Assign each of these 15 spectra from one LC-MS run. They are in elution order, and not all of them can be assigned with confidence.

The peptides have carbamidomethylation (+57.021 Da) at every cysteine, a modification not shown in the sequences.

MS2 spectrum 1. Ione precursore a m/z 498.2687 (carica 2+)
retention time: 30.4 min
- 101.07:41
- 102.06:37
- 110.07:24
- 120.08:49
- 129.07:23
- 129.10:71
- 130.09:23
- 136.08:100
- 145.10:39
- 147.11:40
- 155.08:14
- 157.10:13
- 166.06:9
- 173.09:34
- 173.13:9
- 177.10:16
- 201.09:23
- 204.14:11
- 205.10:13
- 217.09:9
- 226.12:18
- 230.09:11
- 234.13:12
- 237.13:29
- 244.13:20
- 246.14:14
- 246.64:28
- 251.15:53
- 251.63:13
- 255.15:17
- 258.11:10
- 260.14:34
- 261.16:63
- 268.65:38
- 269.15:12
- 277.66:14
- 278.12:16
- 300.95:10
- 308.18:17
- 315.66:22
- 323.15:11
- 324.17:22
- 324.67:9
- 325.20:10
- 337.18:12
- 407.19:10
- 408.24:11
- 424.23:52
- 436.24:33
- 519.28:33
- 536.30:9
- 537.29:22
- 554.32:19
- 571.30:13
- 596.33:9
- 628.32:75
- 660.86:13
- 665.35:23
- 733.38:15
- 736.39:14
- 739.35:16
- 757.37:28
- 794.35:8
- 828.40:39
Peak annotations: {"y1": 147.11, "y2": 204.14, "y4": 537.29, "y4^2+": 269.15, "y5": 665.35, "y6": 736.39, "b2": 260.14, "y1-H2O": 129.10, "y1-NH3": 130.09, "y4-H2O": 519.28, "y5-NH3^2+": 324.67, "Imm-Q": 101.07, "Imm-F": 120.08}
Call: KMAQFWGK
P(correct): 80%
Other contenders: none found

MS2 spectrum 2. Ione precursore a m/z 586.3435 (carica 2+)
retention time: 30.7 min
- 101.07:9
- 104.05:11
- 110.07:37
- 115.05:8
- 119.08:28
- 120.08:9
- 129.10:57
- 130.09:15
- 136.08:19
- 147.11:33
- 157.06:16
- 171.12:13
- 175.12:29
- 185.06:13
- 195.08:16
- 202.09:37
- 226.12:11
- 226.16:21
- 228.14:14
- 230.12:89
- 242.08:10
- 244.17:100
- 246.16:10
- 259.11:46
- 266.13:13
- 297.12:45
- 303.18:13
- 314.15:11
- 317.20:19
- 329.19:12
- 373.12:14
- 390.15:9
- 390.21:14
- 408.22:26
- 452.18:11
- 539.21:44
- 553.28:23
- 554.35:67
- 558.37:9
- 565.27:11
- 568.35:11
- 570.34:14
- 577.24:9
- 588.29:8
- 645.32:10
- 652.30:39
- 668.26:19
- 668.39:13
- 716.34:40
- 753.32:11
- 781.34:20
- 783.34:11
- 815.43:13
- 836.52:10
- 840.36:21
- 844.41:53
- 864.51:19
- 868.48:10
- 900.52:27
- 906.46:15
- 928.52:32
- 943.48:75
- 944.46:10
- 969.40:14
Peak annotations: {"y1": 147.11, "y2": 244.17, "b6": 668.39, "b7": 815.43, "b7^2+": 408.22, "b8": 928.52, "y1-H2O": 129.10, "y1-NH3": 130.09, "y2-H2O": 226.16, "y5-CH4SO": 568.35, "a8": 900.52, "parent-CH4SO^2+": 554.35, "Imm-Q": 101.07, "Imm-M": 104.05}
Call: RGVQVQM(ox)IPK
P(correct): 65%
Other contenders: none found
Further peaks fit a co-eluting peptide: TQVQYYGTGR (2+), giving y1 175.12, b2 230.12, b3 329.19, y4 390.21, y5 553.28, y6 716.34, y7 844.41, y8 943.48

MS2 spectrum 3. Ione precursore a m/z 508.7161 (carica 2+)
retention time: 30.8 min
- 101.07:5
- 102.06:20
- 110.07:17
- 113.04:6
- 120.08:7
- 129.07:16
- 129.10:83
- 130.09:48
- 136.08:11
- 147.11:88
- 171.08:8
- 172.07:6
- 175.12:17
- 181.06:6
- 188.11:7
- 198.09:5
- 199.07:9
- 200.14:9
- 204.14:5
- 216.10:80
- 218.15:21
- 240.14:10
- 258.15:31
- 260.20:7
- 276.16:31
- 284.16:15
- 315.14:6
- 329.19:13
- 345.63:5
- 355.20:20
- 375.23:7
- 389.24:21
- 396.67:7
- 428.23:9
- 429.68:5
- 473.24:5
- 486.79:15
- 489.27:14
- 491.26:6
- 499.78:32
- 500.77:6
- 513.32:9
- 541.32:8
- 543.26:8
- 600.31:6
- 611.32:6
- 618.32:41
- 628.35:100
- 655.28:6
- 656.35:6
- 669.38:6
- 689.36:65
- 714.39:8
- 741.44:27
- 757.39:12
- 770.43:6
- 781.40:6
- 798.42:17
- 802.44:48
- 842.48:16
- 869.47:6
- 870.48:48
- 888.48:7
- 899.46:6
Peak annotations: no assignments
Call: no peptide assigned

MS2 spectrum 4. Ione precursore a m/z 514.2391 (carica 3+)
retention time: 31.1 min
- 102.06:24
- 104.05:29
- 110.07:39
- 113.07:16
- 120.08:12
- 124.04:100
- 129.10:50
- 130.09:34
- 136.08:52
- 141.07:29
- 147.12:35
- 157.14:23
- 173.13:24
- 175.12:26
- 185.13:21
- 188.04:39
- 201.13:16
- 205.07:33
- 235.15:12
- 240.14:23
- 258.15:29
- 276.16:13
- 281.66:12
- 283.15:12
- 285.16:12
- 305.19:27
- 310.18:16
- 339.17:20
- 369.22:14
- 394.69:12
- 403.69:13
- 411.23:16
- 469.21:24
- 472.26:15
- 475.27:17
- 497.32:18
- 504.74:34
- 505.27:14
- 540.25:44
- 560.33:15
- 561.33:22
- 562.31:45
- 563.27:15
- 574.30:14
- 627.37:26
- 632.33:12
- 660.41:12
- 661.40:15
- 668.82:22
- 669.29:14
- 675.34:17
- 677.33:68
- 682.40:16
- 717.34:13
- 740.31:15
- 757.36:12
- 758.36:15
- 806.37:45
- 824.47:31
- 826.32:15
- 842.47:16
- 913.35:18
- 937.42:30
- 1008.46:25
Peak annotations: no assignments
Call: no confident match

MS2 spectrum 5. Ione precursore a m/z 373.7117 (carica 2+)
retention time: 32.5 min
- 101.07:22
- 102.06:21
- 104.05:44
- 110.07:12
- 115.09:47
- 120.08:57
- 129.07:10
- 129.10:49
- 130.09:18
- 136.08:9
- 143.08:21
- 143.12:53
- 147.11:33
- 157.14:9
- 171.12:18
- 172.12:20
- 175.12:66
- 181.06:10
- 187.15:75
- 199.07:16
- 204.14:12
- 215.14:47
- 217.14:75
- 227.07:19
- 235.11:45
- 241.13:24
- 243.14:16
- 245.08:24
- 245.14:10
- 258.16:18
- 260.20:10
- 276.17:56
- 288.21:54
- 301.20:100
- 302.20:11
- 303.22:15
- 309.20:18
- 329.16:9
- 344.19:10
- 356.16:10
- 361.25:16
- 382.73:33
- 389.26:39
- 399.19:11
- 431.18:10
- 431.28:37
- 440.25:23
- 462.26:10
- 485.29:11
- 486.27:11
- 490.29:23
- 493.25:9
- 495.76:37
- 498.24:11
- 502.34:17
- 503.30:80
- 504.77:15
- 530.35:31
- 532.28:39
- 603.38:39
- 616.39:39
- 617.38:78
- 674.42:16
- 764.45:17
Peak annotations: no assignments
Call: no peptide assigned

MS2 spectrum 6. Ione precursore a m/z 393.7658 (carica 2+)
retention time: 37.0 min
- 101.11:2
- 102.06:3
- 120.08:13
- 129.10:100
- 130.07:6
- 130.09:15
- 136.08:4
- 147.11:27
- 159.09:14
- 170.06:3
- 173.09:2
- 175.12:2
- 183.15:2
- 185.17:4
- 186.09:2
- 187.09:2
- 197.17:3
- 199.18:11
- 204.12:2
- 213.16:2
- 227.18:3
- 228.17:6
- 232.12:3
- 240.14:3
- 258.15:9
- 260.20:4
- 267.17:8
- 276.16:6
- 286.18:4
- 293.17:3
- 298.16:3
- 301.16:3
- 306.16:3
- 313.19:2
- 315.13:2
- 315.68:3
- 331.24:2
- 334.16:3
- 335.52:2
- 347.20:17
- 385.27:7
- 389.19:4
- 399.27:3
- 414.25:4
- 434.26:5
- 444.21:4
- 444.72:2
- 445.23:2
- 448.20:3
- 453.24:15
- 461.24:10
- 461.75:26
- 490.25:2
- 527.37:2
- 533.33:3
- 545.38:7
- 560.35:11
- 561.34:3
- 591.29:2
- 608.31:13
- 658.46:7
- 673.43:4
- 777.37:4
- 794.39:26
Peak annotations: {"y1": 147.11, "y2": 260.20, "y5": 560.35, "y6": 673.43, "b2": 227.18, "b4": 399.27, "y1-H2O": 129.10, "y1-NH3": 130.09, "a2": 199.18, "Imm-K": 101.11}
Call: ILTAQLK
P(correct): 75%
Other contenders: none found
Further peaks fit a co-eluting peptide: KLTLALK (2+), giving y3 331.24, b5 527.37, y5 545.38, y6 658.46

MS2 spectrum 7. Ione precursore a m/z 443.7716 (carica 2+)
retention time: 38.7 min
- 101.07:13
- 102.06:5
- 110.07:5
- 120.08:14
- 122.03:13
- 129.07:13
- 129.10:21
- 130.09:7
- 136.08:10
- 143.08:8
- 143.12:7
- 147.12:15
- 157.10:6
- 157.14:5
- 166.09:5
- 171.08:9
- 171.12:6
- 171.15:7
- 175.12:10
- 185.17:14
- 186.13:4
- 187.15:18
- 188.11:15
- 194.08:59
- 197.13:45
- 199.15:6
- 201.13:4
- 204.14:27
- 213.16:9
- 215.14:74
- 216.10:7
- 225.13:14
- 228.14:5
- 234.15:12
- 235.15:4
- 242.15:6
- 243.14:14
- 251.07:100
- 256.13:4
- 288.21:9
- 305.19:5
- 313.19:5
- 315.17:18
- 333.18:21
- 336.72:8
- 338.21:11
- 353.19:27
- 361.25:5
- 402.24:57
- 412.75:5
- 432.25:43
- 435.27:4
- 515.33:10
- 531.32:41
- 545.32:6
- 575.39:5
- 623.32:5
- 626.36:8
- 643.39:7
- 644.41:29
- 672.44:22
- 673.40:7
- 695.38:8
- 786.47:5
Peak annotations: {"y1": 147.12, "y2": 204.14, "y3": 333.18, "y4": 432.25, "y5": 531.32, "y6": 644.41, "b2": 243.14, "y1-H2O": 129.10, "y1-NH3": 130.09, "y2-H2O": 186.13, "y3-H2O": 315.17, "b2-H2O": 225.13, "b3-H2O": 338.21, "a1": 102.06, "a2": 215.14}
Call: EIIVVEGK
P(correct): 99%
Other contenders: none found
PTMs: none
Bond coverage: 6 of 7
Order not fixed by the main ion series: E1-I2

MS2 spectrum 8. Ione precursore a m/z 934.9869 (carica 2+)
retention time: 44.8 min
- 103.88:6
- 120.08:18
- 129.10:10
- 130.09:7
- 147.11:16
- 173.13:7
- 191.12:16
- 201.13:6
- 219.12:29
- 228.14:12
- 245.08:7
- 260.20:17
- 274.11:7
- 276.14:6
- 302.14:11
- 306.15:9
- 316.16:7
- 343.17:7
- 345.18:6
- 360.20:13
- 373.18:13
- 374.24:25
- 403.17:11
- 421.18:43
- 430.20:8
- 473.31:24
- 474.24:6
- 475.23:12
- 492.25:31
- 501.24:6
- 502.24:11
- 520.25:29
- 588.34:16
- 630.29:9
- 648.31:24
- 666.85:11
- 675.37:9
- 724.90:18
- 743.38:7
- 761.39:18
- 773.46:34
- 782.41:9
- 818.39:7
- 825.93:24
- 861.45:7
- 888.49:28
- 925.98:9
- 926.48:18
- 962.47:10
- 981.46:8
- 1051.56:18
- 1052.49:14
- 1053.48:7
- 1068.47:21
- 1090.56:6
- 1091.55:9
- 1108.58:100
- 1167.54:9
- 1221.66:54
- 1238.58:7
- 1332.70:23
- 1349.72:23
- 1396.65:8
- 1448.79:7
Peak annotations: no assignments
Call: no reliable match

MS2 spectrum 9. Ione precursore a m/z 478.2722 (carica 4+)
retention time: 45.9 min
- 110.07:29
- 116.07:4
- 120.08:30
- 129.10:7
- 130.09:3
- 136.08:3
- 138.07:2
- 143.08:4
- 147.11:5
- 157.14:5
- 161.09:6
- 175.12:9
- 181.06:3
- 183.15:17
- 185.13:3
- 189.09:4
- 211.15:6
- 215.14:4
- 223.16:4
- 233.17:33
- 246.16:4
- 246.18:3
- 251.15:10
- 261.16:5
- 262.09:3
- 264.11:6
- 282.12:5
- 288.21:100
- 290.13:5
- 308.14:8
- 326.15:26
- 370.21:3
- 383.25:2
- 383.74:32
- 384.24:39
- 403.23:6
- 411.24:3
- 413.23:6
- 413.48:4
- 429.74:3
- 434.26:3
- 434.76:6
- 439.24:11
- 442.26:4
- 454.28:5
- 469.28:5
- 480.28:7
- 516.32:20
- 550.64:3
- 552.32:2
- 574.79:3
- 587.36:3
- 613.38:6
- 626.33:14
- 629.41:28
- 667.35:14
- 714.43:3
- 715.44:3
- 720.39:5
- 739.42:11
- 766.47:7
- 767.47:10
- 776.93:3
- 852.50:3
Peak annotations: {"y1": 147.11, "y2": 246.18, "y4": 454.28, "y6": 626.33, "y7": 739.42, "y7^2+": 370.21, "y8": 852.50, "y13^2+": 720.39, "y14^2+": 776.93, "y15^3+": 550.64, "y15^4+": 413.23, "b2": 261.16, "y1-H2O": 129.10, "y1-NH3": 130.09, "a2": 233.17, "Imm-H": 110.07, "Imm-F": 120.08, "y15^4+ iso1": 413.48}
Call: FIPLTDKNELLGDHAVK
P(correct): 99%
Other contenders: none found
PTMs: none
Bond coverage: 9 of 16
Order not fixed by the main ion series: F1-I2, T5-E9, G12-D13, H14-A15

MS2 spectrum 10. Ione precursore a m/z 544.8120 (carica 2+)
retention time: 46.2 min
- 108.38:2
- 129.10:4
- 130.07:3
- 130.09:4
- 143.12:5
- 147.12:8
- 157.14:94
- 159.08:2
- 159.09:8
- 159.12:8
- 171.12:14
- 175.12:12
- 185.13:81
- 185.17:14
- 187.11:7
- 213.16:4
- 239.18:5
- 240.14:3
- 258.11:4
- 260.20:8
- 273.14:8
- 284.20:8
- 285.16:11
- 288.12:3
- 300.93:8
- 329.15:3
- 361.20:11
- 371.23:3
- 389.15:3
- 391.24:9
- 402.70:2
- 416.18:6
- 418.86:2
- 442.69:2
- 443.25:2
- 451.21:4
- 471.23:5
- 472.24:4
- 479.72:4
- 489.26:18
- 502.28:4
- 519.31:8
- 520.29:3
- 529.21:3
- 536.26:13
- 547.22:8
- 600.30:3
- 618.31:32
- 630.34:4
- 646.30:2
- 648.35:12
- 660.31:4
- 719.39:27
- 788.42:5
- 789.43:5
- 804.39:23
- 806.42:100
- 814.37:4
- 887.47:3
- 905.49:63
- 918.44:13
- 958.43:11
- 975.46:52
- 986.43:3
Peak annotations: no assignments
Call: no peptide assigned

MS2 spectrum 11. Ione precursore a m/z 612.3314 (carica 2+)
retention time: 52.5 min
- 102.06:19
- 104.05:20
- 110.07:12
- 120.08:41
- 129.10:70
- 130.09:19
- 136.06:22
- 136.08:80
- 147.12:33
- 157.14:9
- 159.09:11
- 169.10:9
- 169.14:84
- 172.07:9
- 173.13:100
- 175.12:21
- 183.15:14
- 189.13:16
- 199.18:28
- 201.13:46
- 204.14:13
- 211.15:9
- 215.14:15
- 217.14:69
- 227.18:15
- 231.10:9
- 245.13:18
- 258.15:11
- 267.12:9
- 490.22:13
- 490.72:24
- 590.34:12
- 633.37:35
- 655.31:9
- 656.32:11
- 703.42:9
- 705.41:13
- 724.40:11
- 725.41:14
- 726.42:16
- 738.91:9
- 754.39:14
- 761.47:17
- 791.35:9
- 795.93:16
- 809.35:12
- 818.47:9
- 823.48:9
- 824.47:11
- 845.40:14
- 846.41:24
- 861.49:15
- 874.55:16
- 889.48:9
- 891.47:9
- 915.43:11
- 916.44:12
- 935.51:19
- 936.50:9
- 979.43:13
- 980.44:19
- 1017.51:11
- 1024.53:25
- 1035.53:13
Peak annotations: {"y2": 189.13, "b2": 227.18, "b7": 891.47, "b9": 1035.53, "y3-H2O": 258.15, "y9-NH3": 980.44, "y9-H2O^2+": 490.22, "y9-NH3^2+": 490.72, "b9-H2O": 1017.51, "a2": 199.18, "Imm-M": 104.05, "Imm-F": 120.08}
Call: LIKFEMEGSIG
P(correct): 25%
Other contenders: none found

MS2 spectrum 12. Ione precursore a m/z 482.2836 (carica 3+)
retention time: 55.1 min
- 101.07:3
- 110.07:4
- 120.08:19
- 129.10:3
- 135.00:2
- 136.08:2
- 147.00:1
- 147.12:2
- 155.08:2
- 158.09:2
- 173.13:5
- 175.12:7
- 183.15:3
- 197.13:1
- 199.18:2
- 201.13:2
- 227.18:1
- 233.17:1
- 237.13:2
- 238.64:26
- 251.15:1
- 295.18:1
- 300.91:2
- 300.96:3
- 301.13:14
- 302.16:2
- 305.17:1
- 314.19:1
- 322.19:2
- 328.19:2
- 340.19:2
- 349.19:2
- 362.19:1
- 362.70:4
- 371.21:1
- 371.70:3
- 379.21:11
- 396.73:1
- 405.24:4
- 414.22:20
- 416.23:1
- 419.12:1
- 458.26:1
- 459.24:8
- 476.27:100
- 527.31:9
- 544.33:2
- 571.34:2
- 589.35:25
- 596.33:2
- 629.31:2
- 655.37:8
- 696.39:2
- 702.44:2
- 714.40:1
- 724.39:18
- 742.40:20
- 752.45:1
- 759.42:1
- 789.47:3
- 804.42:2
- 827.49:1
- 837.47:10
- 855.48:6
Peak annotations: no assignments
Call: none found

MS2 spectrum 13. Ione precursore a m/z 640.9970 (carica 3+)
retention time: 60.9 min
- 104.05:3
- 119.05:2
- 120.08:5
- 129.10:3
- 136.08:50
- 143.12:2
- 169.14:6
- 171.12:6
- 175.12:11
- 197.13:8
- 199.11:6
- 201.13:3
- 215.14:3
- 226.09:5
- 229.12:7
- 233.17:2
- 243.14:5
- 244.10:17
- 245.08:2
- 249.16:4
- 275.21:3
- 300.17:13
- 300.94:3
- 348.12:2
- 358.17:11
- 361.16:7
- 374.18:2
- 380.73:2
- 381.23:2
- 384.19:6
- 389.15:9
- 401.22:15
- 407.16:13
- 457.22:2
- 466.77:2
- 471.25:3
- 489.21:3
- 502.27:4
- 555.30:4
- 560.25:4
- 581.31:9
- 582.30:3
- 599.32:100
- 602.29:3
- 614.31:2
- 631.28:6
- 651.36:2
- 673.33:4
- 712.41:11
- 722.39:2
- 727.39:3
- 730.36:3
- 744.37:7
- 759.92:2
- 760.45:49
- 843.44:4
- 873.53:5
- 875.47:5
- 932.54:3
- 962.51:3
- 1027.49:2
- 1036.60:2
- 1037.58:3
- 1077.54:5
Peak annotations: no assignments
Call: none found

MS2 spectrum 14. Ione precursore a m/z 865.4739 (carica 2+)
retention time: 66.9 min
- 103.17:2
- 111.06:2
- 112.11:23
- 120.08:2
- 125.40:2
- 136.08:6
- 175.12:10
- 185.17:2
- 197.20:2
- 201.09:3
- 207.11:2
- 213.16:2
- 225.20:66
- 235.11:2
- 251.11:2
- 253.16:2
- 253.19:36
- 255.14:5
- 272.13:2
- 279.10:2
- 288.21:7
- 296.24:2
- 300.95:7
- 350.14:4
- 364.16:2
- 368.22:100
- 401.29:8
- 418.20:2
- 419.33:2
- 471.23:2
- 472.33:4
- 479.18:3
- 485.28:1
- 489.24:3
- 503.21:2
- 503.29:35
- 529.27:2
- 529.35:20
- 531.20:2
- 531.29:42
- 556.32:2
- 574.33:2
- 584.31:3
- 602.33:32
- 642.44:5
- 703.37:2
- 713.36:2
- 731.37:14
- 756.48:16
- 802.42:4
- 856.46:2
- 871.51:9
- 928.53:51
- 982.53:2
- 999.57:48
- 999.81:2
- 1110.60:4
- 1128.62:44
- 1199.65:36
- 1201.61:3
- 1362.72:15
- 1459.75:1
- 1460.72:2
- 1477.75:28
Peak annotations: no assignments
Call: unidentified

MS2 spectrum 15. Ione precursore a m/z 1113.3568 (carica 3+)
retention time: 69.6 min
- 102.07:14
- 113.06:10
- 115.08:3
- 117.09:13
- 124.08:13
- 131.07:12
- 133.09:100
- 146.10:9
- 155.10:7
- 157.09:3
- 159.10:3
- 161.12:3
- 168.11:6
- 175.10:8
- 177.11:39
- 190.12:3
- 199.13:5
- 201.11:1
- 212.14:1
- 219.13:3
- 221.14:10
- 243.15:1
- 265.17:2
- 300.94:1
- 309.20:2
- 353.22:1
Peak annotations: no assignments
Call: unassigned

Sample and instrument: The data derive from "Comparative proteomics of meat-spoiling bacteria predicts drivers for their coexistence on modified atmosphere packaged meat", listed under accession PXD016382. Sample conditions: material: bacterial cells; medium: meat simulation medium; time: exponential growth phase. Enzymatic digestion was performed using trypsin. Instrument = Q Exactive HF-X; fragmentation = HCD.